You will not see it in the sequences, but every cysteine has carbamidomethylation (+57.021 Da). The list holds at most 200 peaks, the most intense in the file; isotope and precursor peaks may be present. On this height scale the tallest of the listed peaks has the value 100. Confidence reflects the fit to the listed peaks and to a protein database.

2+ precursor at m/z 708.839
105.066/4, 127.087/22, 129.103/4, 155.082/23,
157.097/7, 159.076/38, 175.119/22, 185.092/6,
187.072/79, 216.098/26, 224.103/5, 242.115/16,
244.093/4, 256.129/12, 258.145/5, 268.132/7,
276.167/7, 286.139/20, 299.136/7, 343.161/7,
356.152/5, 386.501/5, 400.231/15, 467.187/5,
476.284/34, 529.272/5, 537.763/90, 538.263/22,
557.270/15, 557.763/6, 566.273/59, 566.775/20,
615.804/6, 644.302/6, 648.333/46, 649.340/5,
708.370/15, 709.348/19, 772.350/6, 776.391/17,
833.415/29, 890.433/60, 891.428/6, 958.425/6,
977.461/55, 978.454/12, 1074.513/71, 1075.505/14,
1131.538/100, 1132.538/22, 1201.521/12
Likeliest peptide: DAVGPSGGQGDSLTR (99%)
Modifications: none
Intensity explained: 85%
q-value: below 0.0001
Precursor neutral mass: 1415.663 Da
Fragment ions: 1131.538 [y12]; 537.763 [y11 2+]; 187.072 [b2]; 1074.513 [y11]; 890.433 [y9]; 566.273 [y12 2+]; 977.461 [y10]; 648.333 [y6]; 159.076 [a2]; 476.284 [y4]; 833.415 [y8]; 155.082 [int. GP]; 175.119 [y1]; 538.263 [y11 2+ isotope]; 127.087 [int. GP-CO]; 1132.538 [y12 isotope]; 286.139 [b3]; 566.775 [y12 2+ isotope]; 776.391 [y7]; 242.115 [int. GPS]; 557.270 [y12-H2O 2+]; 343.161 [b4]; 299.136 [int. GPSG]; 268.132 [b3-H2O]; 276.167 [y2]; 157.097 [int. VG]; 557.763 [y12-NH3 2+]; 185.092 [int. PS]; 615.804 [y13 2+]; 891.428 [y9 isotope]; 649.340 [y6 isotope]; 258.145 [a3]; 224.103 [int. GPS-H2O]; 129.103 [int. VG-CO]

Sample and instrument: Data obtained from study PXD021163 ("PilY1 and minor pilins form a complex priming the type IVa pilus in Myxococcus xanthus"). The biological source of the sample is Myxococcus xanthus DK 1622. Recorded for this sample: strain: DK1622 derivative. The protease used was trypsin. The experiment used Q Exactive as its mass spectrometer.